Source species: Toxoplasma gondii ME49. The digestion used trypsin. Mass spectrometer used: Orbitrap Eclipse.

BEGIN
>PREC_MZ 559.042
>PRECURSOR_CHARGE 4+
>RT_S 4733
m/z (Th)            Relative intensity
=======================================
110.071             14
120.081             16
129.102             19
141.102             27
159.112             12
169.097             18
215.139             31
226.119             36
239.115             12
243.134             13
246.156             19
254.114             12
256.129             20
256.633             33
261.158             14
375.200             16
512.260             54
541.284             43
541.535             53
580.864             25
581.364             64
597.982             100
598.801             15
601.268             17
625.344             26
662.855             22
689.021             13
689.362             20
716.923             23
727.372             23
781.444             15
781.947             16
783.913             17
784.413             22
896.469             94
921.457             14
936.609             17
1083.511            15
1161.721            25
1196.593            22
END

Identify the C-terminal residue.
Arginine, written R.

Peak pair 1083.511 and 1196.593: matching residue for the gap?
Delta = 113.082; match: leucine or isoleucine (L/I) (residue mass 113.084).

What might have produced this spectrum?
1. APSSVPQLEKLDDDLLHEAR (99%)

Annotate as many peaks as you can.
246.156 y2+
375.200 y3+
512.260 y4+
256.633 y4++
625.344 y5+
1083.511 y9+
1196.593 y10+
598.801 y10++
662.855 y11++
727.372 y12++
783.913 y13++
896.469 y15++
597.982 y15+++
689.021 y18+++
541.284 y19++++
169.097 b2+
256.129 b3+
141.102 a2+
215.139 LE-CO internal
226.119 PQ internal
243.134 LE internal
110.071 immonium H
541.535 y19++++ isotope
689.362 y18+++ isotope
784.413 y13++ isotope